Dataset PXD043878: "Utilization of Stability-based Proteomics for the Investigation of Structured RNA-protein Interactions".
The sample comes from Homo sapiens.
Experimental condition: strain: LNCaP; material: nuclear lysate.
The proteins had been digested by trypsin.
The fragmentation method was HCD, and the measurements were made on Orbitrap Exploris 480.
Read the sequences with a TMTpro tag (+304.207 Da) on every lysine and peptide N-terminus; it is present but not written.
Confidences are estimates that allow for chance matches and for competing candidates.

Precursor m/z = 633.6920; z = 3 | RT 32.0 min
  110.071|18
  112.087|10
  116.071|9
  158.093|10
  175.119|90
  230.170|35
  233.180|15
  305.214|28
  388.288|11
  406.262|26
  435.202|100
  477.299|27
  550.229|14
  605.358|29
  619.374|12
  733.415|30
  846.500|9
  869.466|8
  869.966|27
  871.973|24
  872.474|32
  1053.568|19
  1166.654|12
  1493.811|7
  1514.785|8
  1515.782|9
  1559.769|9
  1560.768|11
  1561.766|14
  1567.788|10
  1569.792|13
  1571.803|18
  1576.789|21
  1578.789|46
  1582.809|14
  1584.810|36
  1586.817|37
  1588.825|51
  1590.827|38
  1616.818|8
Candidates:
  TAQQIAKDMER, 99%
Monoisotopic mass: 1898.0541 Da
Precursor mass error: +0.0 ppm
Explained intensity: 45%
Backbone bonds with an ion: 8 of 10
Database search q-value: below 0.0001
Neutral mass: 1898.054 Da
Residues whose order the peaks leave open: A6-K7, M9-E10
Fragment annotation: imm. R-NH3 (112.09); y1-NH3 (158.09); y1 (175.12); tag ion (305.21); b1 (406.26); y3 (435.20); b2 (477.30); y4 (550.23); b3 (605.36); internal AKD (619.37); b4 (733.42); b5 (846.50); y6 (1053.57); y7 (1166.65); y10 (1493.81)